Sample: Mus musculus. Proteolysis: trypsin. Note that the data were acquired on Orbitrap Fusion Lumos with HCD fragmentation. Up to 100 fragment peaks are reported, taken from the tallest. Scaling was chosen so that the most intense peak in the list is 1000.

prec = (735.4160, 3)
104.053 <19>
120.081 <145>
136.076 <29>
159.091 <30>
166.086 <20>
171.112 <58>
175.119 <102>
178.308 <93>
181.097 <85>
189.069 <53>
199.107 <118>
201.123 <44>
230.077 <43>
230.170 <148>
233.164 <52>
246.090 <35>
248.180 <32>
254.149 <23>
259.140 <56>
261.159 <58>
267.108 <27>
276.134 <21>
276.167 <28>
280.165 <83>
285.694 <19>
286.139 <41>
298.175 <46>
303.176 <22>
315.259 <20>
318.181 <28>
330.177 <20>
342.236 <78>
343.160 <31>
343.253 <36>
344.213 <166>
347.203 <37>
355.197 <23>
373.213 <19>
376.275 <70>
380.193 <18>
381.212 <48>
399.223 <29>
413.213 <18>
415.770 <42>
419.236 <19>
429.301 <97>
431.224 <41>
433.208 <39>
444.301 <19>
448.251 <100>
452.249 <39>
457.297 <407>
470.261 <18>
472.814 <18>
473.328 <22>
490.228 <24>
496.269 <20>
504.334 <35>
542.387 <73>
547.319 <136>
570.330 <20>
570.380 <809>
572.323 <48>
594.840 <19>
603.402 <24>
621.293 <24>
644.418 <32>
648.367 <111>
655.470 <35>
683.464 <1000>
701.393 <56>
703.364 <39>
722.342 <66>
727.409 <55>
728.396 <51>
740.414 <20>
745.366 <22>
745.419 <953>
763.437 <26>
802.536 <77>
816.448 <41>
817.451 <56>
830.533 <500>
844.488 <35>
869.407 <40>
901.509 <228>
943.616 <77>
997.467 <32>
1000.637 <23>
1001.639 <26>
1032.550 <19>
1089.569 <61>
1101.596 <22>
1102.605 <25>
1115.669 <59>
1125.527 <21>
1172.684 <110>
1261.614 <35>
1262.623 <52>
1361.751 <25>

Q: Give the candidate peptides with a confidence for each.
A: [+229.1629]-NLIIFLGDGMGVPTVTATR
How sure: firm

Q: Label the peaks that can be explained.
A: 104.053 = M immonium, 120.081 = F immonium, 171.112 = LG internal, 175.119 = y1, 181.097 = PT-H2O internal, 189.069 = GM internal, 199.107 = PT internal, 201.123 = TV internal, 230.077 = GDG internal, 230.170 = intact tag, 233.164 = IF-CO internal, 246.090 = GMG internal, 254.149 = GVP internal, 259.140 = y2-NH3, 261.159 = IF internal, 276.167 = y2, 280.165 = VPT-H2O internal, 286.139 = LGD internal, 298.175 = VPT internal, 318.181 = FLG internal, 330.177 = y3-NH3, 343.160 = LGDG internal, 344.213 = b1, 347.203 = y3, 355.197 = GVPT internal, 373.213 = y7++, 399.223 = PTVT internal, 429.301 = a2, 431.224 = y4-NH3, 433.208 = FLGD internal, 448.251 = y4, 457.297 = b2, 470.261 = PTVTA internal, 542.387 = a3, 547.319 = y5, 570.380 = b3, 648.367 = y6, 655.470 = a4, 683.464 = b4, 727.409 = y7-H2O, 728.396 = y7-NH3, 745.419 = y7, 802.536 = a5, 830.533 = b5, 844.488 = y8, 901.509 = y9, 943.616 = b6, 1000.637 = b7, 1001.639 = b7 isotope, 1032.550 = y10, 1089.569 = y11, 1115.669 = b8, 1172.684 = b9, 1261.614 = y13, 1262.623 = y13 isotope

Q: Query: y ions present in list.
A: y1, y2, y3, y4, y5, y6, y7, y8, y9, y10, y11 and y13.

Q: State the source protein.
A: Intestinal-type alkaline phosphatase (Iap, P24822), residues 54 to 72; the same sequence is also encoded elsewhere (other genes: 2).

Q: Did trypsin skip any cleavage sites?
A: Count: 0.

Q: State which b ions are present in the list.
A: b1, b2, b3, b4, b5, b6, b7, b8 and b9.